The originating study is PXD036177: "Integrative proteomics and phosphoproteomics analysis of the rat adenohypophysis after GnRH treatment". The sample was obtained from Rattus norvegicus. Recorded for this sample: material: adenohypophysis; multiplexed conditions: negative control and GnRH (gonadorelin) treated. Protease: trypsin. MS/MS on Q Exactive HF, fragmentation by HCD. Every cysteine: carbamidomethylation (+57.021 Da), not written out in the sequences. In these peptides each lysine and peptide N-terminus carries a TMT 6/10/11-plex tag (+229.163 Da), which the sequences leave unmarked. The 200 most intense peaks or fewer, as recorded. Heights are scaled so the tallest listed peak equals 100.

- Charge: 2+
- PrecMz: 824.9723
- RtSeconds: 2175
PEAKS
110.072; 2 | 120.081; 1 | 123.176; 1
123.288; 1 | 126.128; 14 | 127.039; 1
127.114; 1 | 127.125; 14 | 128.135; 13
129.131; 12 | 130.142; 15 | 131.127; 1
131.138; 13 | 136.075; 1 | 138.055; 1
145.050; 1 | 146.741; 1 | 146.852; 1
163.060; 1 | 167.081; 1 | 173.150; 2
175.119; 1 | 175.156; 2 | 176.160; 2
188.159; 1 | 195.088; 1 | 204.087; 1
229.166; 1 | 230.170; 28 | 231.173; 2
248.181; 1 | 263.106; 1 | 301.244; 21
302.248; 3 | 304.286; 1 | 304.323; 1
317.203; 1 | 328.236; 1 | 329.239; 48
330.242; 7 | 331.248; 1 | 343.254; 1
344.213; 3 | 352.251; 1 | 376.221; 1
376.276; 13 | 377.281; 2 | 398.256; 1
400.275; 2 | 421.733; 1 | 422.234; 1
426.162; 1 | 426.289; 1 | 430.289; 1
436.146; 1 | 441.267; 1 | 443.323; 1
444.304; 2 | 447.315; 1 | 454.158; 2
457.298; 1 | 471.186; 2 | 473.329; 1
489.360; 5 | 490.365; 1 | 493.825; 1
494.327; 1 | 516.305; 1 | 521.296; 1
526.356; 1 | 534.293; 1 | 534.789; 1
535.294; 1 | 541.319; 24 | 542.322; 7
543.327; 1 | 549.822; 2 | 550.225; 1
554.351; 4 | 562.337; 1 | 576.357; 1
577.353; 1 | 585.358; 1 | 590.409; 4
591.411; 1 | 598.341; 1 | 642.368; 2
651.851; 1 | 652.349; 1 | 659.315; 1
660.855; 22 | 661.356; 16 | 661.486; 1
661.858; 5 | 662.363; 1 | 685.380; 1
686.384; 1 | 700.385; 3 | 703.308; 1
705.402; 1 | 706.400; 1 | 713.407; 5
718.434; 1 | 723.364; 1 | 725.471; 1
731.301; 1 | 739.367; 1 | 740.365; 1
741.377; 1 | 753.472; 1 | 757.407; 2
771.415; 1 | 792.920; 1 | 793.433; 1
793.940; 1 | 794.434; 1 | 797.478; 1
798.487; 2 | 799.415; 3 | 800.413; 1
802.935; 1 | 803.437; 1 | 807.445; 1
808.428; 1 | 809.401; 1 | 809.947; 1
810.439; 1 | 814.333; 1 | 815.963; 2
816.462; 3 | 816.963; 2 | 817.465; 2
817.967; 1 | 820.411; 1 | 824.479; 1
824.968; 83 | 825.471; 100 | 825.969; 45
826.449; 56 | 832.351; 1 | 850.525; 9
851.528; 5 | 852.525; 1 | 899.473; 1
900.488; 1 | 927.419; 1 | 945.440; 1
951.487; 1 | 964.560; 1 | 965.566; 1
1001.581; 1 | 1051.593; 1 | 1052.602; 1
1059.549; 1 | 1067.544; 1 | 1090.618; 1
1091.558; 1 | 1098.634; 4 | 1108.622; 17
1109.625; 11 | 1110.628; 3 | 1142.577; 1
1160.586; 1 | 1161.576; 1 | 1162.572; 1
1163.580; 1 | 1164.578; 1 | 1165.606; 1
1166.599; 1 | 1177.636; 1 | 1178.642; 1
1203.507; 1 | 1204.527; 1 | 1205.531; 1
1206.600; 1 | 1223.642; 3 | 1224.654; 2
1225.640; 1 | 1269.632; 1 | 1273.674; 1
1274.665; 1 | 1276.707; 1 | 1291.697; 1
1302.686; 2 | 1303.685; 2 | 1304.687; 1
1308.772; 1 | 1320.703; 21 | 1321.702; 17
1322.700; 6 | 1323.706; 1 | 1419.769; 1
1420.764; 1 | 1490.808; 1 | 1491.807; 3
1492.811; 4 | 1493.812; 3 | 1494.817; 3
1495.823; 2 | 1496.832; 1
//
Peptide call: VPN[Deamidated]GSNPYTLK (0.99)
Modifications: deamidation on N3
Molecular formula: C69[13C]8H123N15[15N]2O22
Calculated mass: 1647.9238 Da
Precursor mass error: +3.8 ppm
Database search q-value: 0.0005
Explained peaks:
- reporter ion, 126.128
- reporter ion, 127.125
- reporter ion, 128.135
- reporter ion, 129.131
- reporter ion, 130.142
- reporter ion, 131.138
- imm. Y, 136.075
- whole tag, 230.170
- whole tag isotope, 231.173
- a1, 301.244
- a1 isotope, 302.248
- b1, 329.239
- b1 isotope, 330.242
- b1 2nd isotope, 331.248
- y1, 376.276
- y1 isotope, 377.281
- b2, 426.289
- internal-PN[Deamidated]GSN, 471.186
- y2, 489.360
- y2 isotope, 490.365
- b3, 541.319
- b3 isotope, 542.322
- b3 2nd isotope, 543.327
- y3, 590.409
- y3 isotope, 591.411
- b4, 598.341
- y10-H2O(2+), 651.851
- y10-NH3(2+), 652.349
- y10(2+), 660.855
- y10(2+) isotope, 661.356
- y10(2+) 2nd isotope, 661.858
- y10(2+) 3rd isotope, 662.363
- b5, 685.380
- b5 isotope, 686.384
- y4, 753.472
- b6, 799.415
- b6 isotope, 800.413
- parent-H2O(2+), 815.963
- parent-NH3(2+), 816.462
- parent-NH3(2+) isotope, 816.963
- parent-NH3(2+) 2nd isotope, 817.465
- parent-NH3(2+) 3rd isotope, 817.967
- parent(2+), 824.968
- parent(2+) isotope, 825.471
- parent(2+) 2nd isotope, 825.969
- y5, 850.525
- y5 isotope, 851.528
- y5 2nd isotope, 852.525
- y6, 964.560
- y6 isotope, 965.566
- y7, 1051.593
- y7 isotope, 1052.602
- y8-H2O, 1090.618
- y8, 1108.622
- y8 isotope, 1109.625
- y8 2nd isotope, 1110.628
- b9-H2O, 1142.577
- b9, 1160.586
- y9, 1223.642
- y9 isotope, 1224.654
- b10, 1273.674
- y10-H2O, 1302.686
- y10-NH3, 1303.685
- y10-NH3 isotope, 1304.687
- y10, 1320.703
- y10 isotope, 1321.702
- y10 2nd isotope, 1322.700
- y10 3rd isotope, 1323.706